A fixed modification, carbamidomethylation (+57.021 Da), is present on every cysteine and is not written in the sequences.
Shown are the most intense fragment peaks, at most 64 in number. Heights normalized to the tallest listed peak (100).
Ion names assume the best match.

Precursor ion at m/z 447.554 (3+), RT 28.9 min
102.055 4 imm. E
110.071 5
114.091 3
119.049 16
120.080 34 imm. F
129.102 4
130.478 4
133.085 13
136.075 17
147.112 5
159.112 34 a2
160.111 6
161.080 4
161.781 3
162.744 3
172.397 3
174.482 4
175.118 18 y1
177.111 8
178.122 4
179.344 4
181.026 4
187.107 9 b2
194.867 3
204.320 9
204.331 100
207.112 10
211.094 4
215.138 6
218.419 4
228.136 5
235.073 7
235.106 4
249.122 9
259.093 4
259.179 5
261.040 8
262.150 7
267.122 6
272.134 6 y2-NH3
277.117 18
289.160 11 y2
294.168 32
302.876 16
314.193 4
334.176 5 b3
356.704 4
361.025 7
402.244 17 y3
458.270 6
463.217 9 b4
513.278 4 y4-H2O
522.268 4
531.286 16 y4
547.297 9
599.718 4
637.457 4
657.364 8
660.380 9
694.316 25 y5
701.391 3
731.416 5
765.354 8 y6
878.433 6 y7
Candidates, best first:
- SVFEIAM[Dioxidation]ELNR, 0.90
Elemental formula: C57H93N15O20S; Bond coverage: 9 of 10; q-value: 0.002; Protein match: Lipoamide acyltransferase component of branched-chain alpha-keto acid dehydrogenase complex, mitochondrial (Dbt, P53395); Species: Mus musculus; Precursor neutral mass: 1339.640 Da

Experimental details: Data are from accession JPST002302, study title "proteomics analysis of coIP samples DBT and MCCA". The material is from Mus musculus. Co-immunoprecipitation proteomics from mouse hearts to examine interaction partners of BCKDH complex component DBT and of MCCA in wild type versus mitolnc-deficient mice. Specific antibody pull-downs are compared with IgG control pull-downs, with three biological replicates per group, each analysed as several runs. Experimental condition: genotype: wild type; treatment: anti-DBT antibody pull-down. Proteins were subjected to digestion with trypsin. These are HCD spectra acquired on Q Exactive.